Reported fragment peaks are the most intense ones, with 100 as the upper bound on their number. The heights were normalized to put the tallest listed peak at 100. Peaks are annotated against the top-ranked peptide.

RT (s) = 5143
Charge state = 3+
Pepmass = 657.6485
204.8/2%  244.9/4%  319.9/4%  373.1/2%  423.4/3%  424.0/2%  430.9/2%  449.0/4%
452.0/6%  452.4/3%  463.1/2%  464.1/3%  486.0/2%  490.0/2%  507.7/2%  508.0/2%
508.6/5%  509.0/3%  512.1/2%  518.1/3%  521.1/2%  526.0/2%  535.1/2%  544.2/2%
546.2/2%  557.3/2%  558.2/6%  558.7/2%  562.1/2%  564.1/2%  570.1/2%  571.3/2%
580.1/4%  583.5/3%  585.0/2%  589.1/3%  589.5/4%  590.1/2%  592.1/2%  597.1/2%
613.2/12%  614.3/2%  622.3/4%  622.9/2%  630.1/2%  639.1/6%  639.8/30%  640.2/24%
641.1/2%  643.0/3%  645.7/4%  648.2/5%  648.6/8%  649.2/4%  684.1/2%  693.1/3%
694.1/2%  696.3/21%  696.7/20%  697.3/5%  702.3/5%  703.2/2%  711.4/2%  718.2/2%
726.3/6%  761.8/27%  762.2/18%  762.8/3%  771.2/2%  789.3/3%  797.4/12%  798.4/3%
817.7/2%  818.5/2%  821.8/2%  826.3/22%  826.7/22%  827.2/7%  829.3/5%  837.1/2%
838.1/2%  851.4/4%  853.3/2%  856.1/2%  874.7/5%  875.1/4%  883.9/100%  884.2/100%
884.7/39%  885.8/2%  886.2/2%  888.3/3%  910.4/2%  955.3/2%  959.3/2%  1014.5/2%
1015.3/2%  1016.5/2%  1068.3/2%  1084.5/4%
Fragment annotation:
| m/z | ion |
|---|---|
| 452.4 | y(9)(2+) |
| 580.1 | b(5) |
| 639.8 | y(12)(2+) |
| 696.3 | y(13)(2+) |
| 761.8 | y(14)(2+) |
| 826.7 | y(15)(2+) |
| 884.2 | y(16)(2+) |
Proposed peptide: GFDEMIYVLGADHGGYVK, 99%
Formula: C90H131N21O27S
Theoretical neutral mass: 1969.9244 Da
Precursor error: -0.4 ppm

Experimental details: Taxon: Rhizobium cf. leguminosarum. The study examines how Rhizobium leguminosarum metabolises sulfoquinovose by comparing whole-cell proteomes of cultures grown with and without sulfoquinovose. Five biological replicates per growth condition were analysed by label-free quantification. The sample: material: whole cell lysate; treatment: sulfoquinovose. The proteins had been digested by trypsin. Fragmentation by CID; spectra measured on LTQ Orbitrap Elite. The fragment scans are low resolution (about ±0.5 m/z).